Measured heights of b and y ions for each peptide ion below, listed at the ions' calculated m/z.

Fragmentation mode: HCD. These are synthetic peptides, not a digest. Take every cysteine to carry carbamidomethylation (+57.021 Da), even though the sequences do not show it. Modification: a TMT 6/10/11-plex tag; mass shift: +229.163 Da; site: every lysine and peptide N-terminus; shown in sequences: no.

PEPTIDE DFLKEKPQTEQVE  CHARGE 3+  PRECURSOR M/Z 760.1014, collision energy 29
148.060 | 59% "y(1)"; 247.129 | 47% "y(2)"; 345.197 | 71% "b(1)"; 375.187 | 12% "y(3)";
481.807 | 24% "b(4)²⁺"; 492.266 | 18% "b(2)"; 546.329 | 53% "b(5)²⁺"; 605.350 | 12% "b(3)";
724.958 | 100% "b(6)²⁺"; 830.389 | 18% "y(7)"; 837.513 | 24% "b(8)²⁺"; 888.037 | 12% "b(9)²⁺";
894.019 | 6% "y(11)²⁺"; 952.558 | 41% "b(10)²⁺"; 967.554 | 12% "y(12)²⁺"; 1016.588 | 41% "b(11)²⁺";
1091.650 | 6% "b(5)"; 1187.647 | 6% "y(8)"

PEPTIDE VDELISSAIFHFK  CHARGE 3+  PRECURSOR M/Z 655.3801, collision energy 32
329.239 | 4% "b(1)"; 330.705 | 62% "y(3)²⁺"; 376.276 | 40% "y(1)"; 404.239 | 37% "y(4)²⁺";
444.266 | 12% "b(2)"; 460.781 | 9% "y(5)²⁺"; 496.300 | 6% "y(6)²⁺"; 523.344 | 100% "y(2)";
539.816 | 4% "y(7)²⁺"; 573.308 | 10% "b(3)"; 583.332 | 5% "y(8)²⁺"; 639.874 | 2% "y(9)²⁺";
660.403 | 76% "y(3)"; 686.392 | 40% "b(4)"; 696.416 | 2% "y(10)²⁺"; 721.398 | 17% "b(11)²⁺";
760.937 | 4% "y(11)²⁺"; 794.932 | 6% "b(12)²⁺"; 799.476 | 22% "b(5)"; 807.471 | 54% "y(4)";
818.451 | 3% "y(12)²⁺"; 886.508 | 9% "b(6)"; 920.556 | 11% "y(5)"; 973.540 | 10% "b(7)";
991.593 | 3% "y(6)"; 1044.578 | 45% "b(8)"; 1078.625 | 3% "y(7)"; 1157.661 | 33% "b(9)";
1165.657 | 5% "y(8)"; 1278.741 | 1% "y(9)"; 1304.730 | 21% "b(10)"

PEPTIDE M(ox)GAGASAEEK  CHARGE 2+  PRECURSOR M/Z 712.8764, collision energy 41
376.276 | 100% "y(1)"; 377.206 | 15% "b(1)"; 434.227 | 7% "b(2)"; 505.318 | 70% "y(2)";
562.286 | 5% "b(4)"; 633.323 | 4% "b(5)"; 634.361 | 40% "y(3)"; 705.398 | 62% "y(4)";
720.355 | 4% "b(6)"; 791.392 | 3% "b(7)"; 792.430 | 55% "y(5)"; 863.467 | 20% "y(6)";
920.489 | 47% "y(7)"; 991.526 | 24% "y(8)"; 1048.547 | 70% "y(9)"

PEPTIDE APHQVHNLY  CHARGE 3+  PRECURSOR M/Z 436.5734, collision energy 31
182.081 | 18% "y(1)"; 268.163 | 11% "b(3)²⁺"; 295.165 | 6% "y(2)"; 301.207 | 29% "b(1)";
332.192 | 61% "b(4)²⁺"; 381.727 | 43% "b(5)²⁺"; 398.260 | 18% "b(2)"; 450.256 | 94% "b(6)²⁺";
507.278 | 100% "b(7)²⁺"; 535.319 | 31% "b(3)"; 546.267 | 3% "y(4)"; 563.820 | 6% "b(8)²⁺";
645.336 | 1% "y(5)"; 663.378 | 32% "b(4)"; 762.446 | 54% "b(5)"; 773.394 | 1% "y(6)"